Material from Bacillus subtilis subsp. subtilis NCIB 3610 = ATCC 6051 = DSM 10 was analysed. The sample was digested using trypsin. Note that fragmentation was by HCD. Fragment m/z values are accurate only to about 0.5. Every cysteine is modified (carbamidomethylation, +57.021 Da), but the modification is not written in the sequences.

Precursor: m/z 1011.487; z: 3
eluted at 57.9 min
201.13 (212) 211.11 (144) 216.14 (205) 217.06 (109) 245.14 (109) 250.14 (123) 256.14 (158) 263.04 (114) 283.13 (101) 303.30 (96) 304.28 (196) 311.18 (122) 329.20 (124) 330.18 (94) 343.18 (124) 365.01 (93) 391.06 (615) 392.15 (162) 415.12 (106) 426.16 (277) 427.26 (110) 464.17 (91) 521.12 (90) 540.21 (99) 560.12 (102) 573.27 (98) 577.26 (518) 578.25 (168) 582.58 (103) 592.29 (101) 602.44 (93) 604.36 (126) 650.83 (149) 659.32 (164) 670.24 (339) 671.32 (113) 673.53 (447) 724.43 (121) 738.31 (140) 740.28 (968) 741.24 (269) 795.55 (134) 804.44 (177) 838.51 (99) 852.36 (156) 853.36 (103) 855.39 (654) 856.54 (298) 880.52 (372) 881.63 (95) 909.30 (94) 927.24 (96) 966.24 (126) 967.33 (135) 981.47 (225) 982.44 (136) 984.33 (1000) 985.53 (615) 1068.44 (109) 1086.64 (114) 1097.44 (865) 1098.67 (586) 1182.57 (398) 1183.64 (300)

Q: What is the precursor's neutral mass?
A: 3031.439 Da, i.e. (m/z − 1.00728) × 3.

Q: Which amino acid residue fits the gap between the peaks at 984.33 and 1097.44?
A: For a gap of 113.11, the match is leucine or isoleucine (L/I), with residue mass 113.08.

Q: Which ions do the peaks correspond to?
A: b3 at 256.14, b4 at 343.18, y3 at 391.06, y3 iso1 at 392.15, y4 at 577.26, y4 iso1 at 578.25, b7 at 670.24, b7 iso1 at 671.32, b13²⁺ at 673.53, y5 at 740.28, y5 iso1 at 741.24, b15-H2O²⁺ at 795.55, b15²⁺ at 804.44, y6 at 855.39, y6 iso1 at 856.54, b9 at 880.52, b9 iso1 at 881.63, y7-NH3 at 967.33, b10 at 981.47, b10 iso1 at 982.44, y7 at 984.33, y7 iso1 at 985.53, y8 at 1097.44, b12 at 1182.57, b12 iso1 at 1183.64

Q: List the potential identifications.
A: AALSGNRPITSNYFDLSQLEDYWSER
Confidence: 99%

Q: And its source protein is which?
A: (S)-ureidoglycine--glyoxylate transaminase (pucG, O32148), residues 236 to 261.

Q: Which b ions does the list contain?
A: b3, b4, b7, b9, b10, b12, b13 and b15.

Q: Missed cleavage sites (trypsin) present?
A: There are none.